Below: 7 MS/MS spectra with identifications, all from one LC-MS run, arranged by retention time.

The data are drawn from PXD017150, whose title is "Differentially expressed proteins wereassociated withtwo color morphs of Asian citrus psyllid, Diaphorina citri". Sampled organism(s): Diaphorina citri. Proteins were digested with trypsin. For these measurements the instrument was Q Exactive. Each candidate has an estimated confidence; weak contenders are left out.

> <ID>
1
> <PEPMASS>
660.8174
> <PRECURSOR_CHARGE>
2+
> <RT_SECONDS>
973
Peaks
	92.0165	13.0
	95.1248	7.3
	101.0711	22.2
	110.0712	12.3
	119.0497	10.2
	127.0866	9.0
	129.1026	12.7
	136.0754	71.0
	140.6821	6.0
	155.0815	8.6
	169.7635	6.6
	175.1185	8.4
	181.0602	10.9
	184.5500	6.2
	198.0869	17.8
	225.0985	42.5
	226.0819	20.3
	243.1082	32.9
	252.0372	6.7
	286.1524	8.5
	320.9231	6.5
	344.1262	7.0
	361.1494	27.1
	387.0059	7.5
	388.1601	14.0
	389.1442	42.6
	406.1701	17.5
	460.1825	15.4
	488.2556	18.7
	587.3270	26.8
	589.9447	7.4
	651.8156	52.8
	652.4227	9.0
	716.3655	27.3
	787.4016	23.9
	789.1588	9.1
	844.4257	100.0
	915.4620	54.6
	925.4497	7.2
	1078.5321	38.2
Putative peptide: QNYAGAEVNAQR 99%
Molecular formula: C54H85N19O20
Calculated monoisotopic mass: 1319.6218 Da
Share of listed intensity explained: 75%
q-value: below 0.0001
Organism: Diaphorina citri
Fragment matches:
- 844.43: y8
- 136.08: immonium Y
- 915.46: y9
- 651.82: precursor-H2O++
- 389.14: b3-NH3
- 225.10: b2-H2O
- 1078.53: y10
- 243.11: b2
- 716.37: y6
- 587.33: y5
- 787.40: y7
- 101.07: a1
- 226.08: b2-NH3
- 488.26: y4
- 406.17: b3
- 460.18: b4-NH3
- 388.16: b3-H2O
- 286.15: y2-NH3
- 175.12: y1

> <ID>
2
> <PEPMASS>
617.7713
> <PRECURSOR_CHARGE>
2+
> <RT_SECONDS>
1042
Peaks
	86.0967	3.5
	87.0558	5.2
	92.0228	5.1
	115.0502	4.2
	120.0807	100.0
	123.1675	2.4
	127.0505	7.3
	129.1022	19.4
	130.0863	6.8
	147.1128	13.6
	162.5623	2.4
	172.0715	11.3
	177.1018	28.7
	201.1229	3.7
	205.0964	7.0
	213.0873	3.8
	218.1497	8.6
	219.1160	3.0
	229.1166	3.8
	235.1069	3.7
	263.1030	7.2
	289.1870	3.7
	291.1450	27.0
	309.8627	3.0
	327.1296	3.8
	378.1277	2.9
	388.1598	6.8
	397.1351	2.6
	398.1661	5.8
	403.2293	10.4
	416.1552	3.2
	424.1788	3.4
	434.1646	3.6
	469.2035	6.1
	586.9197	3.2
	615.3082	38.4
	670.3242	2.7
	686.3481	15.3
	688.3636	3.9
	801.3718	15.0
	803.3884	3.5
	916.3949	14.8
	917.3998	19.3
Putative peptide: GGGFDDAPDNAAK 99%
Molecular formula: C51H75N15O21
Calculated monoisotopic mass: 1233.5262 Da
Share of listed intensity explained: 77%
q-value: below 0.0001
Organism: Diaphorina citri
Fragment matches:
- 120.08: immonium F
- 615.31: y6
- 177.10: GF-CO internal
- 129.10: y1-H2O
- 686.35: y7
- 801.37: y8
- 916.39: y9
- 147.11: y1
- 172.07: b3
- 403.23: y4
- 218.15: y2
- 263.10: FD internal
- 205.10: GF internal
- 130.09: y1-NH3
- 469.20: PDNAA internal
- 398.17: APDN internal
- 87.06: a2
- 115.05: b2
- 327.13: PDN internal
- 213.09: PD internal
- 201.12: y2-NH3
- 235.11: FD-CO internal
- 289.19: y3
- 434.16: b5
- 416.16: b5-H2O
- 378.13: FDD internal

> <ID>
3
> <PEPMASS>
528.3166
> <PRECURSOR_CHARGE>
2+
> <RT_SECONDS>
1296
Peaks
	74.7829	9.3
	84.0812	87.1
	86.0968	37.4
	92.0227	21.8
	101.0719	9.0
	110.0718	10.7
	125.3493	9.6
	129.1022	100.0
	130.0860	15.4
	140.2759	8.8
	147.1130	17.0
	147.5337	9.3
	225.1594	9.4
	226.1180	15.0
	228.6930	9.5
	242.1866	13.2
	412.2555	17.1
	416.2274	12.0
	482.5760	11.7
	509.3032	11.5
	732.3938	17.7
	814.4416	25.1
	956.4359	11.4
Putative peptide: KLTFGPPPAK 90%
Molecular formula: C51H82N12O12
Calculated monoisotopic mass: 1054.6175 Da
Share of listed intensity explained: 68%
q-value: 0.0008
Organism: Diaphorina citri
Fragment matches:
- 129.10: y1-H2O
- 84.08: immonium K-NH3
- 86.10: immonium L/I
- 814.44: y8
- 412.26: y4
- 147.11: y1
- 130.09: y1-NH3
- 242.19: b2
- 509.30: y5
- 225.16: b2-NH3

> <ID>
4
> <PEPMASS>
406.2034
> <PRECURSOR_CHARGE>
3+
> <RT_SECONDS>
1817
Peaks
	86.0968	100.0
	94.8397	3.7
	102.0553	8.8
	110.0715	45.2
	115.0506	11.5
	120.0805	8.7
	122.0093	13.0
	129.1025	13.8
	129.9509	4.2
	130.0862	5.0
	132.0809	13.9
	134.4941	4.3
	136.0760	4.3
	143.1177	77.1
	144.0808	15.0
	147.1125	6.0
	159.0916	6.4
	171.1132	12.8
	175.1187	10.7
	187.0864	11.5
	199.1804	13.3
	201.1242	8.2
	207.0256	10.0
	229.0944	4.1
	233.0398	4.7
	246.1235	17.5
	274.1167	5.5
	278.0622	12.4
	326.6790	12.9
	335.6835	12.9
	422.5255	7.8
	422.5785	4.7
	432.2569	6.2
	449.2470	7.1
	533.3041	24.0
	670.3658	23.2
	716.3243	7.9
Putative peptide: GLC(mmts)GAVHTSVAR 99%
Molecular formula: C49H85N17O15S2
Calculated monoisotopic mass: 1215.5852 Da
Share of listed intensity explained: 63%
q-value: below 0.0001
Organism: Diaphorina citri
Fragment matches:
- 86.10: immonium L/I
- 143.12: a2
- 110.07: immonium H
- 533.30: y5
- 670.37: y6
- 335.68: y6++
- 326.68: y6-H2O++
- 171.11: b2
- 278.06: C(mmts)GA internal
- 175.12: y1
- 207.03: C(mmts)G internal
- 449.25: y9++
- 432.26: y4

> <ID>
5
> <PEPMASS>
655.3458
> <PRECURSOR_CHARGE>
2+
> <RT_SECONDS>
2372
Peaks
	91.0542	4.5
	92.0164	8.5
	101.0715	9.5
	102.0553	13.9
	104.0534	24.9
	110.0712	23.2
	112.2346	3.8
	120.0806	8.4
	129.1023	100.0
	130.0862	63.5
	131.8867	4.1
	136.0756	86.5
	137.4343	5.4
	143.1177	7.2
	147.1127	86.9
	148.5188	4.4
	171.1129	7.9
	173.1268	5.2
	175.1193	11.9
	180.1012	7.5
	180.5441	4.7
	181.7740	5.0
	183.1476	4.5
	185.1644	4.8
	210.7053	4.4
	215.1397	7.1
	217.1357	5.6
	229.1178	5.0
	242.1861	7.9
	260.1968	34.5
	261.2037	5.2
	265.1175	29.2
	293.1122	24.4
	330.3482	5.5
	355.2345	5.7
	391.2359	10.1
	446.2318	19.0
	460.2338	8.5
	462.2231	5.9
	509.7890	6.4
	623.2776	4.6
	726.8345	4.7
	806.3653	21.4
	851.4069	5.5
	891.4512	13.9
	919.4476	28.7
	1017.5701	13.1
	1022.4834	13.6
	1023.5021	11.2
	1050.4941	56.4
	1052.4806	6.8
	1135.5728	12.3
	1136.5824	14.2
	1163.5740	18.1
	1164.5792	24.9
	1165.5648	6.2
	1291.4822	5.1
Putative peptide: YELDREIMLK 99%
Molecular formula: C58H96N14O18S
Calculated monoisotopic mass: 1308.6748 Da
Share of listed intensity explained: 73%
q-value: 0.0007
Organism: Diaphorina citri
Fragment matches:
- 129.10: y1-H2O
- 147.11: y1
- 136.08: immonium Y
- 130.09: y1-NH3
- 1050.49: b8
- 260.20: y2
- 265.12: a2
- 919.45: b7
- 104.05: immonium M
- 1164.58: b9 isotope
- 293.11: b2
- 806.37: b6
- 1163.57: b9
- 1136.58: a9 isotope
- 891.45: a7
- 102.06: immonium E
- 1017.57: y8
- 1135.57: a9
- 391.24: y3
- 460.23: b7++
- 242.19: y2-H2O
- 229.12: LD internal

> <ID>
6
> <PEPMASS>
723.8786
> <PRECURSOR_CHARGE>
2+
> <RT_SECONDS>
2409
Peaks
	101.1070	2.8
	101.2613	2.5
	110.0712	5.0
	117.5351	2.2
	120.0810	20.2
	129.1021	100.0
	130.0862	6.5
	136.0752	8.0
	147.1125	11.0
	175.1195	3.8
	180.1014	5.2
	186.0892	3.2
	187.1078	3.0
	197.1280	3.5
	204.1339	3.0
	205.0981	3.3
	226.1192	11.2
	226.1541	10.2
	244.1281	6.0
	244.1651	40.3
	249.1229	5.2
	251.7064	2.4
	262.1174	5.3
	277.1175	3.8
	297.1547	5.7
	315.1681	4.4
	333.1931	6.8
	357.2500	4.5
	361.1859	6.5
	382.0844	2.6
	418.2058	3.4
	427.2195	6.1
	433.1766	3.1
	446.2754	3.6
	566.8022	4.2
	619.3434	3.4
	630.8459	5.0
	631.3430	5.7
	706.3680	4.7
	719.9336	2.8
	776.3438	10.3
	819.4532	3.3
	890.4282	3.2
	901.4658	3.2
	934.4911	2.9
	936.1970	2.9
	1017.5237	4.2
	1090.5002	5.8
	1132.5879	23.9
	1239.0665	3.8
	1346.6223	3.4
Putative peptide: ADKPTDISFDIPK 99%
Molecular formula: C65H103N15O22
Calculated monoisotopic mass: 1445.7402 Da
Share of listed intensity explained: 68%
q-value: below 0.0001
Organism: Diaphorina citri
Fragment matches:
- 129.10: y1-H2O
- 244.17: y2
- 1132.59: y10
- 120.08: immonium F
- 147.11: y1
- 226.15: y2-H2O
- 130.09: y1-NH3
- 427.22: PTDI internal
- 1090.50: b10
- 631.34: y11++ isotope
- 297.15: b3-H2O
- 630.85: y11++
- 706.37: y6
- 357.25: y3
- 315.17: b3
- 566.80: y10++
- 1017.52: y9-H2O
- 619.34: y5
- 819.45: y7
- 934.49: y8
- 101.11: immonium K

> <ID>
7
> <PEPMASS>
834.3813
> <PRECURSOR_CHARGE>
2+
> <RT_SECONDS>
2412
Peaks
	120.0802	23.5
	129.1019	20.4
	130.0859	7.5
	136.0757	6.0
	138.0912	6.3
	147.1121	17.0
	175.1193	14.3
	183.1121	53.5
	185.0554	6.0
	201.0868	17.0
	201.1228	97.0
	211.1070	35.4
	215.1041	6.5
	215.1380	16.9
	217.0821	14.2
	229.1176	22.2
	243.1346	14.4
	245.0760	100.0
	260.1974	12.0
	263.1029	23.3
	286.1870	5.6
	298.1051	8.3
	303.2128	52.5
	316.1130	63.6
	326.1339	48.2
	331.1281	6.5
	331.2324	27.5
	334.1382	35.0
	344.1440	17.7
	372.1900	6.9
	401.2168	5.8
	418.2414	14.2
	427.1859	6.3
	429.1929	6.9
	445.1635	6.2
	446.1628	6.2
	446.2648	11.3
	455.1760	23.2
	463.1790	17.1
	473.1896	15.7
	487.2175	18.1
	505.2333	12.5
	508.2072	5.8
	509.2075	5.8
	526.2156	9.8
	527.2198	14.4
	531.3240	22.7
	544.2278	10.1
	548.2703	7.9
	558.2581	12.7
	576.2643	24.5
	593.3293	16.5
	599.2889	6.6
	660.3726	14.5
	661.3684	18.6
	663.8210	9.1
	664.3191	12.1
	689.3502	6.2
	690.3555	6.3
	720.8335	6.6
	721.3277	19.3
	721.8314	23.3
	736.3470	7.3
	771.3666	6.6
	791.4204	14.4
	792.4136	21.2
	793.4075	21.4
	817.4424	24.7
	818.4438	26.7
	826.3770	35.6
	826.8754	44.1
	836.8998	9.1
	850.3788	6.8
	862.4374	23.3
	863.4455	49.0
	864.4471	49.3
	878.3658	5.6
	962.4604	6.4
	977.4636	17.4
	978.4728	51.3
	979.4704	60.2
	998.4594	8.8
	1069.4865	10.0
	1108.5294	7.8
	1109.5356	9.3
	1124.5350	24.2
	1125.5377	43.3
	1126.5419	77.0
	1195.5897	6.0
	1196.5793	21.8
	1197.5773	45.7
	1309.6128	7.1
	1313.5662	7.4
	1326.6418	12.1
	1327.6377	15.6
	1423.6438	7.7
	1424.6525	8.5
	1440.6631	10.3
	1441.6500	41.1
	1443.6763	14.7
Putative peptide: EVDEAFDAMEIDRK 99%
Molecular formula: C70H110N18O27S
Calculated monoisotopic mass: 1666.7509 Da
Share of listed intensity explained: 33%
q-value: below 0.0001
Organism: Diaphorina citri
Fragment matches:
- 201.12: a2
- 316.11: DEA internal
- 303.21: y2
- 326.13: b3-H2O
- 211.11: b2-H2O
- 334.14: AFD internal
- 1124.54: y9
- 120.08: immonium F
- 862.44: y7
- 455.18: b4-H2O
- 531.32: y4
- 229.12: b2
- 129.10: y1-H2O
- 344.14: b3
- 977.46: y8
- 463.18: DEAF internal
- 147.11: y1
- 473.19: b4
- 660.37: y5
- 791.42: y6
- 418.24: y3
- 544.23: b5
- 526.22: b5-H2O
- 298.11: DEA-H2O internal
- 130.09: y1-NH3
- 1195.59: y10
- 401.22: y3-NH3
- 286.19: y2-NH3